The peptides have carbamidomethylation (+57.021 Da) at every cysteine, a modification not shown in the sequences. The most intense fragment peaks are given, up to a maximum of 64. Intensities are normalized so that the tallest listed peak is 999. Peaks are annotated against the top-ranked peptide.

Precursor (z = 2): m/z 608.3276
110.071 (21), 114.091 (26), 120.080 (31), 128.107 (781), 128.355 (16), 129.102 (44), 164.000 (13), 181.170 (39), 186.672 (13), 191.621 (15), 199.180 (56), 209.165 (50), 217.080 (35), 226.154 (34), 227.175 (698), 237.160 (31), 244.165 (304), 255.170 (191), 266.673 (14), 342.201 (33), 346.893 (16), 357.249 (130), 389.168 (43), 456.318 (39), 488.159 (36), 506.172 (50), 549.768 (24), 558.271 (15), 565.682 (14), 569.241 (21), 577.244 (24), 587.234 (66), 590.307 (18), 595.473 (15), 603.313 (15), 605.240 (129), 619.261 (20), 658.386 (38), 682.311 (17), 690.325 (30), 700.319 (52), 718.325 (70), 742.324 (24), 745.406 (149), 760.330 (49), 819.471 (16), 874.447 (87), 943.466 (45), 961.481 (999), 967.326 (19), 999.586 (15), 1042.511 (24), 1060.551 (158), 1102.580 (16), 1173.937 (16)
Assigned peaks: 244.17 [y2+], 357.25 [y3+], 456.32 [y4+], 745.41 [y7+], 874.45 [y8+], 961.48 [y9+], 1060.55 [y10+], 255.17 [b2+], 342.20 [b3+], 558.27 [b5+], 760.33 [b7+], 129.10 [y1-H2O+], 226.15 [y2-H2O+], 943.47 [y9-H2O+], 237.16 [b2-H2O+], 742.32 [b7-H2O+], 128.11 [a1+], 227.18 [a2+], 217.08 [int(SE)], 389.17 [int(SSDV)]
Peptide call: (+42.01)-LVSESSDVLPK - very strong
Elemental formula: C53H90N12O20
Precursor error: +1.0 ppm
Bonds covered: 8 of 10
Measured neutral mass: 1214.641 Da

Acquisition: Material from Homo sapiens was analysed. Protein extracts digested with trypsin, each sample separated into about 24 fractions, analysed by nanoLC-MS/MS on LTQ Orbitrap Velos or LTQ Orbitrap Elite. The proteins had been digested by trypsin. For these spectra the fragmentation method was HCD.